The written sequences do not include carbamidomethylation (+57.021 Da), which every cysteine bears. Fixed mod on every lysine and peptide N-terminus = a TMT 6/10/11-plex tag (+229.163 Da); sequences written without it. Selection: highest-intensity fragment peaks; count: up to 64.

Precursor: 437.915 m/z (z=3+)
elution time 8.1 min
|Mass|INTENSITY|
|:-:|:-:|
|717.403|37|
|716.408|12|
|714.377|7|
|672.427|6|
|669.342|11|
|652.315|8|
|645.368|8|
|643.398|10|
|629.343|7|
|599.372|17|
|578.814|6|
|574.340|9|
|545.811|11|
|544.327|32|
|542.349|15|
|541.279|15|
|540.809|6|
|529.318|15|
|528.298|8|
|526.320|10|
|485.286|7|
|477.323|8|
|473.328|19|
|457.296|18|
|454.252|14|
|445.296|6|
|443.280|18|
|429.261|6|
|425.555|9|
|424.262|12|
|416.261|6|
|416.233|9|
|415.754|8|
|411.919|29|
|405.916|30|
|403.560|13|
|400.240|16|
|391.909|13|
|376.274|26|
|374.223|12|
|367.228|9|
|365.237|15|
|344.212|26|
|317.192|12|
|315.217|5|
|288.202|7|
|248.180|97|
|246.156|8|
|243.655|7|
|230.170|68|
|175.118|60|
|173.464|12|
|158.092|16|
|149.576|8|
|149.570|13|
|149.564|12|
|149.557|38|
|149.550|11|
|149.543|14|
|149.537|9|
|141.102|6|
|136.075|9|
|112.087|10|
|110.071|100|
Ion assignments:
175.118 → y1+ +R
246.156 → y2+ +A
317.192 → y3+ +A
454.252 → y4+ +H
541.279 → y5+ +S
669.342 → y6+ +Q
344.212 → b1+ +N
457.296 → b2+ +L
544.327 → b3+ +S
643.398 → b4+ +V
158.092 → y1-NH3+
652.315 → y6-NH3+
526.320 → b3-H2O+
110.071 → H immonium
112.087 → R-NH3 immonium
230.170 → whole tag
Interpretation: NLSVQSHAAR
Reliability: very strong
Modifications: only the fixed ones; Chemical formula: C52[13C]4H95N18[15N]O17; Theoretical neutral mass: 1310.7258 Da; Matched intensity: 38%; Cleavages seen: 9 of 9; From protein: Folliculin-interacting protein N-terminal domain-containing protein (CTHT_0033520, G0S5T2); Position in protein: 664-673; Protein's organism: Chaetomium thermophilum; Neutral mass: 1310.723 Da

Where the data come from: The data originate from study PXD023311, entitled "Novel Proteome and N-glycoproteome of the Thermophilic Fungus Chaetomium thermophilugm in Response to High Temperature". Organism(s): Thermochaetoides thermophila. Experimental condition: strain: CGMCC 3.17990; material: mycelium; medium: CCM medium; time: 3 days growth; temperature: 30, 50 and 55 °C mixed in one TMT set; fraction: 17. Protein cleavage by trypsin. Fragmentation: HCD; instrument: Q Exactive Plus.